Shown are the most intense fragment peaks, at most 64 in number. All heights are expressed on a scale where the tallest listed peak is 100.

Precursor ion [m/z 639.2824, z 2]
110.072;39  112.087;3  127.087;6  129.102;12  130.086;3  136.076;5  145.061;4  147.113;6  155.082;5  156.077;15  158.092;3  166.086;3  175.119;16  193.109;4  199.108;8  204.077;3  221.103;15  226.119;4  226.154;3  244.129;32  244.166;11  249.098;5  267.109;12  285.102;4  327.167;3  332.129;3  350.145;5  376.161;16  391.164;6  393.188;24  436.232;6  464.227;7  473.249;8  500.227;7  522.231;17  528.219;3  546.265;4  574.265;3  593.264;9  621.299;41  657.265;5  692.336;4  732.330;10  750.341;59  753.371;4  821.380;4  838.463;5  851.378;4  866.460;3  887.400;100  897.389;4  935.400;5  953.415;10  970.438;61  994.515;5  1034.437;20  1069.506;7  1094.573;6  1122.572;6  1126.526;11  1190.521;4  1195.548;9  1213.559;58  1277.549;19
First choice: SGVM(ox)HEVEW(diox)R
Conf.: fairly high
Next best: none close
Formula: C53H80N16O19S | Mass error: -0.3 ppm | Share of listed intensity explained: 67% | Bond coverage: 9 of 9 | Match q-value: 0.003 | Neutral mass: 1276.550 Da | Residues whose order the peaks leave open: none
Fragment assignments: 175.119 y1, 393.188 y2, 522.231 y3, 621.299 y4, 750.341 y5, 887.400 y6, 1034.437 y7, 1190.521 y9, 145.061 b2, 244.129 b3, 391.164 b4, 528.219 b5, 657.265 b6, 158.092 y1-NH3, 376.161 y2-NH3, 732.330 y5-H2O, 970.438 y7-CH4SO, 1069.506 y8-CH4SO, 1126.526 y9-CH4SO, 226.119 b3-H2O, 327.167 b4-CH4SO, 464.227 b5-CH4SO, 593.264 b6-CH4SO, 692.336 b7-CH4SO, 821.380 b8-CH4SO, 500.227 a5, 249.098 internal HE-H2O, 267.109 internal HE, 285.102 internal M(ox)H, 110.072 imm(H), 112.087 imm(R-NH3)

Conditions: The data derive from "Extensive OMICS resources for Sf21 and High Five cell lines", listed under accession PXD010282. The study covers Spodoptera frugiperda and Trichoplusia ni. Protease: trypsin. These are deconvoluted peaks, so an ion of higher charge, the precursor included, can appear at its 1+ m/z.